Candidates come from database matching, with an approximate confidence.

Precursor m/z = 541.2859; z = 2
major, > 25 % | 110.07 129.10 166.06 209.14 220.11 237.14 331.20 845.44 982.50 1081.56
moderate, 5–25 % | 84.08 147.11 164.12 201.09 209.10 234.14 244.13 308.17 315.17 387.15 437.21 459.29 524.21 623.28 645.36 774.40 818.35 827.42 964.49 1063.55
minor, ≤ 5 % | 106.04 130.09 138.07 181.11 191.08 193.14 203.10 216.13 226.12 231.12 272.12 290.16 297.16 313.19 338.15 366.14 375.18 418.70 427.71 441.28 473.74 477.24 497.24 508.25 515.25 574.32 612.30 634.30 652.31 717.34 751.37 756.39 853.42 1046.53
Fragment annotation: 84.08: K-NH3 immonium, 110.07: H immonium, 129.10: y1-H2O, 130.09: y1-NH3, 147.11: y1, 181.11: int(HA-CO), 201.09: int(AE), 209.10: int(HA), 209.14: a2, 216.13: y2-H2O, 234.14: y2, 237.14: b2, 244.13: int(DK), 272.12: int(AEA), 290.16: b3-H2O, 308.17: b3, 313.19: y3-H2O, 315.17: int(ADK), 331.20: y3, 338.15: int(HAE), 387.15: int(AEAD), 437.21: b4, 441.28: y4-H2O, 459.29: y4, 508.25: b5, 574.32: y5, 623.28: b6, 645.36: y6, 751.37: b7, 756.39: y7-H2O, 774.40: y7, 827.42: y8-H2O, 845.44: y8, 964.49: y9-H2O, 982.50: y9, 1081.56: prec
Plausible peptides:
1) VHAEADKPSK (firm, 99%)
Formula: C46H76N14O16
Matched intensity: 78%
Bonds covered: 9 of 9
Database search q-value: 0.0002
Source protein: Neutral metalloproteinase (prtS, A0ABY3Z6J2)
Residues: 77-86
Organism: Streptomyces rimosus
Neutral mass: 1080.557 Da
Residues the ladder does not order: none

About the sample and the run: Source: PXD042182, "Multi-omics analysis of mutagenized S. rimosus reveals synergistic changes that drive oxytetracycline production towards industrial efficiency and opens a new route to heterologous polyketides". Sample from Streptomyces rimosus subsp. rimosus. The sample: material: cells. The sample was digested using trypsin. What were the spectra measured on? Q Exactive HF. Where isotope peaks gave a fragment's charge, it was converted to its singly charged m/z.